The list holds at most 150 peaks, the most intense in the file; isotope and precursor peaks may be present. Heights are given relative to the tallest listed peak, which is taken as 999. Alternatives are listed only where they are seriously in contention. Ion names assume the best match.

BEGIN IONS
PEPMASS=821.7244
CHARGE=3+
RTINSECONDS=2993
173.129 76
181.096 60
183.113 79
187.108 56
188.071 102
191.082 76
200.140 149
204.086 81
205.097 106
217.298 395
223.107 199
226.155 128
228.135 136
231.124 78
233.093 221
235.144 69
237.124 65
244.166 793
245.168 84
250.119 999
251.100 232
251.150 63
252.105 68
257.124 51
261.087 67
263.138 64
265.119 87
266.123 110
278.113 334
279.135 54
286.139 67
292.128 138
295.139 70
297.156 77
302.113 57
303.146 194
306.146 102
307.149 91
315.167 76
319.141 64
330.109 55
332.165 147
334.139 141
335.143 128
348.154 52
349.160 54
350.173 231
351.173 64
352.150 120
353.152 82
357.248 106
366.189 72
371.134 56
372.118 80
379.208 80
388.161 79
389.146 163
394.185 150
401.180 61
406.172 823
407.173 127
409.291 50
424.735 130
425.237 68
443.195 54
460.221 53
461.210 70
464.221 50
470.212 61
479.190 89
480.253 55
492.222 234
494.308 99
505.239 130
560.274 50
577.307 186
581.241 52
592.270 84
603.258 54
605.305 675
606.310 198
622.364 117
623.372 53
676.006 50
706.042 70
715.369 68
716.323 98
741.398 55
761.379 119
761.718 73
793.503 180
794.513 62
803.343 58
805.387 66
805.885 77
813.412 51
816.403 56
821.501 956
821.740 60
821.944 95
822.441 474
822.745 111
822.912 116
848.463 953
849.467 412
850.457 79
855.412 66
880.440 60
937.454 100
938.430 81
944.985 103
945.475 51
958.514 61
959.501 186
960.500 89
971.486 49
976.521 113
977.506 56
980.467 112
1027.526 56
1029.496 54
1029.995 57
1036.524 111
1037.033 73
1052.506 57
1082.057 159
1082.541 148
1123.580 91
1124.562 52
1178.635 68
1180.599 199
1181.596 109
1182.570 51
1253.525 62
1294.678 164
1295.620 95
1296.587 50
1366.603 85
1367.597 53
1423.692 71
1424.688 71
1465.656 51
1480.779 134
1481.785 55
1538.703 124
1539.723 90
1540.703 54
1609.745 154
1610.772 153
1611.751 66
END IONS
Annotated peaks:
internal VS 187.108
internal QV-CO 200.140
internal GF 205.097
internal SY-CO 223.107
y2-H2O 226.155
internal QV 228.135
internal SY-H2O 233.093
internal YV-CO 235.144
y2 244.166
y2 isotope 245.168
a2 250.119
internal SY 251.100
internal HI 251.150
internal SY isotope 252.105
b2-NH3 261.087
internal YV 263.138
internal GAH 266.123
b2 278.113
internal VAD 286.139
internal YQ 292.128
internal QVS-H2O 297.156
internal QVS 315.167
internal NGF 319.141
internal VSY 350.173
internal VSY isotope 351.173
y3 357.248
internal GAHI 379.208
b3-H2O 388.161
b3-NH3 389.146
b3 406.172
b3 isotope 407.173
y8++ 424.735
y8++ isotope 425.237
y9-NH3++ 480.253
internal PEGAH 492.222
y4 494.308
b4 505.239
b5 592.270
internal PEGAHI 605.305
internal PEGAHI isotope 606.310
y6 622.364
y6 isotope 623.372
y15++ 805.387
y15++ isotope 805.885
y8 848.463
y8 isotope 849.467
y9-H2O 958.514
y9-NH3 959.501
y9-NH3 isotope 960.500
y9 976.521
y19++ 1029.496
y19++ isotope 1029.995
y10 1123.580
y11 1180.599
y11 isotope 1181.596
y13 1423.692
y13 isotope 1424.688
y14 1538.703
y15 1609.745
Peptide call: NYQVSYVADENGFQPEGAHIPK - high
Modified residues: none
Calculated monoisotopic mass: 2462.1503 Da
Share of listed intensity explained: 54%
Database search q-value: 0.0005
From protein: Uncharacterized protein (HERILL_LOCUS6160, A0A7R8UMF6)
Residues: 83-104
Protein's organism: Hermetia illucens
Order not shown by the fragments: N1-Y2, Y6-V7, E10-N11, P15-E16, G17-A18, P21-K22

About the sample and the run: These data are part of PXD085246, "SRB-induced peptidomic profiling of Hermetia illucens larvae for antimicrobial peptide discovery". The sample analysed here came from Hermetia illucens. Whole larvae collected 24 h after injection were ground in liquid nitrogen and lysed in 8 M urea with protease inhibitor, sonicated and centrifuged; peptides were collected by ultrafiltration and analysed by EASY-nLC 1200 nanoLC-MS/MS on a Q Exactive HF-X. Prep note: protease digestion skipped. The instrument was Q Exactive HF-X, and the fragmentation method was HCD.